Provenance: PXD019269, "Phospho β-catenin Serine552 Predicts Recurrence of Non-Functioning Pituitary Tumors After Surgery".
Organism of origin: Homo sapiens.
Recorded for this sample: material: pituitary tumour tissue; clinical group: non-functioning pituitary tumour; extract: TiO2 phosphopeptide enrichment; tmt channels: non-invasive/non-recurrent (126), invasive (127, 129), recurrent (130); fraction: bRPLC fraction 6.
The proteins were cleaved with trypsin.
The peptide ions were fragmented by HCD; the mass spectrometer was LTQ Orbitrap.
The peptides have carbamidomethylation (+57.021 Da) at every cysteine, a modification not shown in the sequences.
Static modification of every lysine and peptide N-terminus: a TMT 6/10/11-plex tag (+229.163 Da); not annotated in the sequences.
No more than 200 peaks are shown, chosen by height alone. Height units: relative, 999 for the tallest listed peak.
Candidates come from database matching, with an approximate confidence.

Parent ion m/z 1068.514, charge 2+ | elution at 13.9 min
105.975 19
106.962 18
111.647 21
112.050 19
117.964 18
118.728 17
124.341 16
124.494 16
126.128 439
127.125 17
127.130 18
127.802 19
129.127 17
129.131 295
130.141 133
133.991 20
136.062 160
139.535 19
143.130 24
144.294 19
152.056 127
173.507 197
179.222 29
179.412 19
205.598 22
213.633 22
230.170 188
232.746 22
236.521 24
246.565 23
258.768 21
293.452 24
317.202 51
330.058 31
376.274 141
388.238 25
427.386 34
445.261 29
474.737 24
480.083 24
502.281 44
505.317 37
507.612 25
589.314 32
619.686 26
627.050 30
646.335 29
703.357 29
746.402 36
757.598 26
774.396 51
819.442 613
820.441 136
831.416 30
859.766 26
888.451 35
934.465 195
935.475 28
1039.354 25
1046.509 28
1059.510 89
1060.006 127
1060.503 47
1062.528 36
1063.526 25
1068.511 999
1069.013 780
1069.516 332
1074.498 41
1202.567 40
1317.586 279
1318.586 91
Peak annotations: y1 at 376.274, y2 at 505.317, y5 at 819.442, y6 at 934.465, y7 at 1062.528, b1 at 317.202, b2 at 388.238, b3 at 445.261, b4 at 502.281, b5 at 589.314, b6 at 646.335, b7 at 703.357, b8 at 774.396, b9 at 831.416, b12 at 1074.498, b13 at 1202.567, b14 at 1317.586, a8 at 746.402, a12 at 1046.509, parent-H2O(2+) at 1059.510, parent-NH3(2+) at 1060.006, parent(2+) at 1068.511, whole tag at 230.170, reporter at 126.128, reporter at 127.125, reporter at 127.130, reporter at 129.127, reporter at 129.131, reporter at 130.141, y5 13C at 820.441, y6 13C at 935.475, parent-NH3(2+) 13C at 1060.503, y7 13C at 1063.526, parent(2+) 13C at 1069.013, parent(2+) 13C2 at 1069.516, b14 13C at 1318.586
Candidate peptides:
* SAGGSGGAGGGEQN(+0.98)GQEEK [0.99]
Molecular formula: C79[13C]8H140N24[15N]2O36
Calculated mass: 2135.0133 Da
Bond coverage: 14 of 18
Precursor neutral mass: 2135.013 Da
Order taken from the database: G10-E12, G15-E17